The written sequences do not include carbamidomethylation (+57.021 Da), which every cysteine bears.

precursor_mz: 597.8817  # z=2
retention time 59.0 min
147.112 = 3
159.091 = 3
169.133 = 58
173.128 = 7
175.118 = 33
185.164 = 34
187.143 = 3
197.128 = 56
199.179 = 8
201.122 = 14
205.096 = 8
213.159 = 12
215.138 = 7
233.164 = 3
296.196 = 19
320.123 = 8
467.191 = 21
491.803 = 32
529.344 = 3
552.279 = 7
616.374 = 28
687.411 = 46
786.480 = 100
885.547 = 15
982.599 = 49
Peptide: VIPVVASVALAR
Probability correct: 99%
Molecular formula: C55H99N15O14
Theoretical neutral mass: 1193.7496 Da
Share of listed intensity explained: 84%
Stretches of unproven order: V1-I2, V8-A11
Peaks accounted for:
  786.48 y8+
  169.13 internal PV-CO
  197.13 internal PV
  982.60 y10+
  687.41 y7+
  185.16 a2+
  175.12 y1+
  491.80 y10++
  616.37 y6+
  296.20 internal PVV
  885.55 y9+
  213.16 b2+
  529.34 y5+

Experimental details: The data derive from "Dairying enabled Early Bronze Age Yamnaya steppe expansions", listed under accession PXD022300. Sample details: organism: Homo sapiens; material: dental calculus (ancient). Protein digestion was performed with trypsin. Recorded on Q Exactive HF.